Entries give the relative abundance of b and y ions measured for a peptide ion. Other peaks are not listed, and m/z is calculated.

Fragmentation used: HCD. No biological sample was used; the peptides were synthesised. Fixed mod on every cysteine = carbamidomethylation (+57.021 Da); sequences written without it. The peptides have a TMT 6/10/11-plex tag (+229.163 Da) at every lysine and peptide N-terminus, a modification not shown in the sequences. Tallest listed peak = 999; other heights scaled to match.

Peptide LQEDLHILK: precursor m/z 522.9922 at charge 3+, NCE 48
343.254 390 b1
370.255 40 y4++
376.276 639 y1
471.313 240 b2
483.266 10 b6++
489.360 699 y2
600.355 130 b3
602.444 220 y3
715.382 999 b4
739.503 20 y4
828.466 130 b5

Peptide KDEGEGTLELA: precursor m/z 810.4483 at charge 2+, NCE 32
203.139 40 y2
509.284 80 b5++
537.795 60 b6++
587.428 20 b1
588.319 300 b7++
644.861 280 b8++
702.455 40 b2
709.382 999 b9++
765.924 210 b10++
831.498 10 b3
1017.562 20 b5
1074.583 10 b6
1175.631 20 b7
1288.715 10 b8
1417.757 20 b9

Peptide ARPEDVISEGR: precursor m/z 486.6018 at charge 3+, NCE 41
175.119 210 y1
229.158 110 b2++
232.140 559 y2
277.684 10 b3++
301.207 70 b1
342.206 170 b4++
361.183 70 y3
399.719 999 b5++
448.215 420 y4
449.253 190 b6++
457.308 20 b2
501.249 10 y9++
505.795 130 b7++
549.311 100 b8++
561.299 300 y5
579.299 10 y10++
613.833 50 b9++
660.367 310 y6
683.404 10 b4
775.394 120 y7
798.431 140 b5
897.499 70 b6
904.437 50 y8
1001.490 160 y9
1010.583 10 b7
1097.615 10 b8